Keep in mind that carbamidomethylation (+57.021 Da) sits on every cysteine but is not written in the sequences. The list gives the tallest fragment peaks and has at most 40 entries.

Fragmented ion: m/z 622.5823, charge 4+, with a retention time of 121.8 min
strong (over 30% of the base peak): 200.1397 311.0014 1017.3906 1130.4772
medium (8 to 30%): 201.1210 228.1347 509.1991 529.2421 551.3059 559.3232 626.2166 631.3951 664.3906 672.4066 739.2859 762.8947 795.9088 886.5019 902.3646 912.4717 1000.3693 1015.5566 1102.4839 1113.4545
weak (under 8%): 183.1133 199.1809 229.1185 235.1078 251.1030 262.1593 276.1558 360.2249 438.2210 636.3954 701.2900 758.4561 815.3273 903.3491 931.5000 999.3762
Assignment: RGHSLLPTTPEAHTDGSVPVFIR
P(correct): 60%
Assigned peaks:
276.16  b(5)++
438.22  b(4)+
551.31  b(5)+
631.40  y(5)+
636.40  a(6)+
664.39  b(6)+
762.89  y(14)++
912.47  y(17)++

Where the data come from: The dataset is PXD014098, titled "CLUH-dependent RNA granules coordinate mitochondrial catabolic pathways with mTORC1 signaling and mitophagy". The sample under study is from Mus musculus. Proteins extracted in 4% SDS, acetone precipitated, reduced/alkylated, LysC/trypsin digested, SDB-RPS StageTip desalted; Easy nLC 1000 with 50 cm C18 column, 240 min gradient, Q Exactive Plus DDA top10 HCD; MaxQuant LFQ. The peptides result from digestion with trypsin. Fragmented using HCD.